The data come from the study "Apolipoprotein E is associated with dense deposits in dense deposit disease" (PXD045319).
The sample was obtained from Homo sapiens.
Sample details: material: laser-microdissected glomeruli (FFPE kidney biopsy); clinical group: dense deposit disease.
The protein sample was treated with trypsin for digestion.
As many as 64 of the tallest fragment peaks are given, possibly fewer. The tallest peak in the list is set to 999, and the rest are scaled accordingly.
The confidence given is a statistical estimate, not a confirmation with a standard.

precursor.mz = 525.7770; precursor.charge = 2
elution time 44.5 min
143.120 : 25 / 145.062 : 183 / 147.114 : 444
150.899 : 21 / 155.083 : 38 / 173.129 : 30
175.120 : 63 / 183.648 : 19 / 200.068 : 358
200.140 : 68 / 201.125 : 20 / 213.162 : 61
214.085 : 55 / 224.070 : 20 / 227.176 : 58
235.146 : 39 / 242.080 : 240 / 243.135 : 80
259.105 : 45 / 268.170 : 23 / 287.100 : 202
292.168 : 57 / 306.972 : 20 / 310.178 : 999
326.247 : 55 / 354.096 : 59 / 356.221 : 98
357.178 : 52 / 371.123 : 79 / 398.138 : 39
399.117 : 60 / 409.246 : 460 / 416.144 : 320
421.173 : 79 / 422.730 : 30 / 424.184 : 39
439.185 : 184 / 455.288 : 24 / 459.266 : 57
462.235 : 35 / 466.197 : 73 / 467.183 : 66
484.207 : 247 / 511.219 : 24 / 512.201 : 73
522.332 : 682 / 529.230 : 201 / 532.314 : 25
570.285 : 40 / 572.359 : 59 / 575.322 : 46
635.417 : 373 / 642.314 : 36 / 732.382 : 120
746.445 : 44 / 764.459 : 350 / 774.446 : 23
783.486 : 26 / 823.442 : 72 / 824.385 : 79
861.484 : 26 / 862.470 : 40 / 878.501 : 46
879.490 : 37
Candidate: (+57.02)-DNELLVYK
How sure: likely
Close rivals: D(+57.02)NELLVYK (long shot)
The fragments leave the site open.
Protein: Serum amyloid P-component (APCS, P02743); Location: 77-84; Taxon: Homo sapiens
Ion assignments (first sequence): 145.062 is a_1 | 147.114 is y_1 | 213.162 is internal LV | 227.176 is internal LL | 243.135 is internal EL | 259.105 is a_2 | 287.100 is b_2 | 292.168 is y_2-H2O | 310.178 is y_2 | 326.247 is internal LLV | 356.221 is internal ELL | 357.178 is internal NEL | 398.138 is b_3-H2O | 399.117 is b_3-NH3 | 409.246 is y_3 | 416.144 is b_3 | 455.288 is internal ELLV | 511.219 is b_4-H2O | 512.201 is b_4-NH3 | 522.332 is y_4 | 529.230 is b_4 | 635.417 is y_5 | 642.314 is b_5 | 746.445 is y_6-H2O | 764.459 is y_6 | 861.484 is y_7-NH3 | 878.501 is y_7